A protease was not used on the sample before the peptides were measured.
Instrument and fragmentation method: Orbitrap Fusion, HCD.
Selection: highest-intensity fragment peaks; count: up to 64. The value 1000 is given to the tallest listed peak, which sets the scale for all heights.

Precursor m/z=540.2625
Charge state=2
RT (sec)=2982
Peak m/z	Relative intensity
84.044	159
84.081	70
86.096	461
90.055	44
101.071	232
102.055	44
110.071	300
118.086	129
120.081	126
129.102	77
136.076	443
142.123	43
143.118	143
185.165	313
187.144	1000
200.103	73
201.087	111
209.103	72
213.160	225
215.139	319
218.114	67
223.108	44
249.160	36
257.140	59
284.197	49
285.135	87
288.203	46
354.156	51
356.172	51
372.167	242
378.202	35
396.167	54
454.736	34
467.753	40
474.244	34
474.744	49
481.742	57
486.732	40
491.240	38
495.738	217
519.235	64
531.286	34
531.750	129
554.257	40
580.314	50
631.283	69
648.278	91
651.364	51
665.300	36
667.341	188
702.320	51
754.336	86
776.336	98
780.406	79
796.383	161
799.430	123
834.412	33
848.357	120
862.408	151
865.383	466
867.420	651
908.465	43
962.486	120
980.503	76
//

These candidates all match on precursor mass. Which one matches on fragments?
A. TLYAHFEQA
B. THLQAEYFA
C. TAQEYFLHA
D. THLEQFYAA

A: TLYAHFEQA. Matched b and y ions by option: 9 for A, 2 for B, 2 for C and 2 for D.

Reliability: confident, 99%
Marked peaks:
- 84.044: E-H2O immonium
- 86.096: L/I immonium
- 90.055: y1
- 101.071: Q immonium
- 102.055: E immonium
- 110.071: H immonium
- 120.081: F immonium
- 136.076: Y immonium
- 187.144: a2
- 200.103: y2-H2O
- 201.087: y2-NH3
- 209.103: int. AH
- 215.139: b2
- 218.114: y2
- 257.140: int. HF-CO
- 285.135: int. HF
- 356.172: int. AHF
- 372.167: int. YAH
- 378.202: b3
- 486.732: b8-H2O²⁺
- 495.738: b8²⁺
- 519.235: int. YAHF
- 531.750: precursor-NH3²⁺
- 631.283: y5
- 702.320: y6
- 834.412: a7
- 848.357: y7-NH3
- 862.408: b7
- 865.383: y7